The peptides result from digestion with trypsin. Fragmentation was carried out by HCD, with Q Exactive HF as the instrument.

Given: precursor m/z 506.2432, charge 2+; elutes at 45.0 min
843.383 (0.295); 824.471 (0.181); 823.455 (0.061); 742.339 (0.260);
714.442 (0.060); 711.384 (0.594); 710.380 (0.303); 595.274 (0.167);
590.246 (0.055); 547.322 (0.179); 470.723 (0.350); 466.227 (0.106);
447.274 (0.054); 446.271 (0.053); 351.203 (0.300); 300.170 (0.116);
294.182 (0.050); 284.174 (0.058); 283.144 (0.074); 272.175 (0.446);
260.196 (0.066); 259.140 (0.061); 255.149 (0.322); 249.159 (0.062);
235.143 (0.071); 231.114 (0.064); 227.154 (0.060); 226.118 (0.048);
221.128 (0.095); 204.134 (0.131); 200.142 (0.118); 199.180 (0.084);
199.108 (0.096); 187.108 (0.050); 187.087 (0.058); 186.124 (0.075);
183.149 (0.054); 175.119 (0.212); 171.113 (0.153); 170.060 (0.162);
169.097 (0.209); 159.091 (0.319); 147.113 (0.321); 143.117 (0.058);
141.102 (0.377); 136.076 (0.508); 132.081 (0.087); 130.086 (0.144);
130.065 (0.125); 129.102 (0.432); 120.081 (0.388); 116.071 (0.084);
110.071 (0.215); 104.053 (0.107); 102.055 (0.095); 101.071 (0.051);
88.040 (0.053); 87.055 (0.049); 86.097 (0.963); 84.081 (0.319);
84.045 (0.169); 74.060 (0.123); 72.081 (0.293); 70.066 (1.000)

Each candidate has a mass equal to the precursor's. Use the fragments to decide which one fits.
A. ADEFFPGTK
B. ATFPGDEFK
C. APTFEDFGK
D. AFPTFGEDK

Option: C; peptide: APTFEDFGK.

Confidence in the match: almost certain
Assigned peaks: y1 147.113, y2 204.134, y3 351.203, y4 466.227, y5 595.274, y6 742.339, y7 843.383, y8²⁺ 470.723, b2 169.097, y1-H2O 129.102, y1-NH3 130.086, y2-H2O 186.124, y2-NH3 187.108, a2 141.102, internal-PTFED 590.246, imm. P 70.066, imm. T 74.060, imm. E-H2O 84.045, imm. K-NH3 84.081, imm. D 88.040, imm. E 102.055, imm. F 120.081